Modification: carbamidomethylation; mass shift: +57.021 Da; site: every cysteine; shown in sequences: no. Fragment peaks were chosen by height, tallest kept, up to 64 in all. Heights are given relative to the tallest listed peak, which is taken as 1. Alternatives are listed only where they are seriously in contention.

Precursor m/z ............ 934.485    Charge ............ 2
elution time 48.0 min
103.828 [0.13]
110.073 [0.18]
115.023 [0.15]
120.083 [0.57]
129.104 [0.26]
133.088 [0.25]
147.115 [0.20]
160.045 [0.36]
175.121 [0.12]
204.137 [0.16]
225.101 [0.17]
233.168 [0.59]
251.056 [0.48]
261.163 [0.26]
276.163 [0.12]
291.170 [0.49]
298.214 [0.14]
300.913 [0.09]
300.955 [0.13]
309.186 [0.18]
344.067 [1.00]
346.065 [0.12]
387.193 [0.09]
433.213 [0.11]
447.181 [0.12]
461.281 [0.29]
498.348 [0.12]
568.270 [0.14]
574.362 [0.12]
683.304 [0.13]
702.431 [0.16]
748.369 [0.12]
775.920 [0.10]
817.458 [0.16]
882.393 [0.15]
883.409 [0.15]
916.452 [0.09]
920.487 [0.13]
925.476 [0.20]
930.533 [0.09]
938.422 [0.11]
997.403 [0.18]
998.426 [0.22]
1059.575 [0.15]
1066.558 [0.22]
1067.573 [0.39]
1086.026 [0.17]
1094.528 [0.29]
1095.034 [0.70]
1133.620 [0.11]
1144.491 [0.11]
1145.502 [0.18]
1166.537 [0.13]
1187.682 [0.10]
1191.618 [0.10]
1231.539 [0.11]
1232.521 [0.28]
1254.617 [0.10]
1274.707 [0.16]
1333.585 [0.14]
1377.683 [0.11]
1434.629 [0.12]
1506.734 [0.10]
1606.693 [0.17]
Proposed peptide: TSEEFSKEIDQLGISGK [99%]
Modifications: none; Elemental formula: C80H130N20O31; Calculated mass: 1866.9211 Da; Cleavages seen: 13 of 16; Organism: Carnobacterium divergens
Marked peaks: {"imm. F": 120.083, "y(1)-H2O": 129.104, "y(1)": 147.115, "y(2)": 204.137, "y(3)": 291.170, "b(4)": 447.181, "y(5)": 461.281, "y(6)": 574.362, "y(7)": 702.431, "y(14)²⁺": 775.920, "y(8)": 817.458, "prec-H2O²⁺": 925.476, "y(9)": 930.533, "b(8)": 938.422, "y(10)": 1059.575, "b(10)": 1166.537, "y(11)": 1187.682, "y(12)": 1274.707}

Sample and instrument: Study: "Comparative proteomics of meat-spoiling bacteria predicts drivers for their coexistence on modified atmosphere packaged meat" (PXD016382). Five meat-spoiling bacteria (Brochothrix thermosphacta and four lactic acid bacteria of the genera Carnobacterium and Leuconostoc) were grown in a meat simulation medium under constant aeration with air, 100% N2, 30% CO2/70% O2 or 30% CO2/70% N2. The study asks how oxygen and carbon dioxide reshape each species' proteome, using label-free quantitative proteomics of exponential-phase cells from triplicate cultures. The sample: material: bacterial cells; medium: meat simulation medium; time: exponential growth phase. The enzyme used for digestion was trypsin. The instrument in this experiment was Q Exactive HF-X; ions were fragmented by HCD.